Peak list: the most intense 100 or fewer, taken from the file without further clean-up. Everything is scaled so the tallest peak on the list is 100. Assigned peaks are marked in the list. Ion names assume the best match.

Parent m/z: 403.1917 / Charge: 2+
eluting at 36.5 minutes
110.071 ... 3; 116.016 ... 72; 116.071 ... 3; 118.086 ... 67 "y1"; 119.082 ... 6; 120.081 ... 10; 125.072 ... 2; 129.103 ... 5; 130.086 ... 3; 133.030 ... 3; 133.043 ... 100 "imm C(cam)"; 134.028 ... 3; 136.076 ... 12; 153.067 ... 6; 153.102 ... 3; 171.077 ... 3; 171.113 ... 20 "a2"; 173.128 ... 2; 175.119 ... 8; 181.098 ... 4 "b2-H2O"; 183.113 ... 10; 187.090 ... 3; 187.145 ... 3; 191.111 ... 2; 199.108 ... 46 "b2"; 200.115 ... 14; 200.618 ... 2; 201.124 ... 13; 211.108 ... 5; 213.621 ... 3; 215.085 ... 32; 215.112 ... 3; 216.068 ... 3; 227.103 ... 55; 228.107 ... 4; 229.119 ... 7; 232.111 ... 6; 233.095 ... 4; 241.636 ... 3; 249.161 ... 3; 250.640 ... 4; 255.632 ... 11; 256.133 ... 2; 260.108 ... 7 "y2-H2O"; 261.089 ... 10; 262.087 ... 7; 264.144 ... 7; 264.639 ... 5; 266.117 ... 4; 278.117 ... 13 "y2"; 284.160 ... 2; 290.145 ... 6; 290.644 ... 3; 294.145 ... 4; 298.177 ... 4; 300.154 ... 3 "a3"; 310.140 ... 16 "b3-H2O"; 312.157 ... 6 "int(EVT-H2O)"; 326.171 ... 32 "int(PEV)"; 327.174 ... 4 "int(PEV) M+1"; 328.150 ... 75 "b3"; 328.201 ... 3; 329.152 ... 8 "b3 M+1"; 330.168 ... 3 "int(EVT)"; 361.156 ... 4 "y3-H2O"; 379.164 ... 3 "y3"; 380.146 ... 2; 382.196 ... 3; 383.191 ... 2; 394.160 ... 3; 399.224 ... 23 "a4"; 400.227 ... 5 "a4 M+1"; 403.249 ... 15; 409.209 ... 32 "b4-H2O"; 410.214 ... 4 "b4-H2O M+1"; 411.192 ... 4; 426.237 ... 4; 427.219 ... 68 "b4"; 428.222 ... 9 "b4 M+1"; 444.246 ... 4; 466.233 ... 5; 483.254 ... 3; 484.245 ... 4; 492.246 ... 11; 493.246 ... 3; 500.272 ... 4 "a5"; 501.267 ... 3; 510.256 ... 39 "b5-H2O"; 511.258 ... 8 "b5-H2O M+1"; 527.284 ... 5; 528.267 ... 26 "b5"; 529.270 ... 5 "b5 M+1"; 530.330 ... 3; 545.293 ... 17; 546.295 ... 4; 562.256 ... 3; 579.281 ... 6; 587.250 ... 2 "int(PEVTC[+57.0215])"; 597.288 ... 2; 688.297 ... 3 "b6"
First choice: TPEVTC[+57.0215]V
Assignment confidence: high, 95%
Close rivals: nothing close
Precursor error: +0.1 ppm | Explained intensity: 56% | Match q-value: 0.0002

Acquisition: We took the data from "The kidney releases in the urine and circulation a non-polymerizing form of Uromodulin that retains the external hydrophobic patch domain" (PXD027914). Taxonomy: Homo sapiens. Recorded for this sample: material: urine; method: Orbitrap Exploris 480, FAIMS 3 compensation voltages, 180 min gradient. Digestion: trypsin. Fragmentation method: HCD.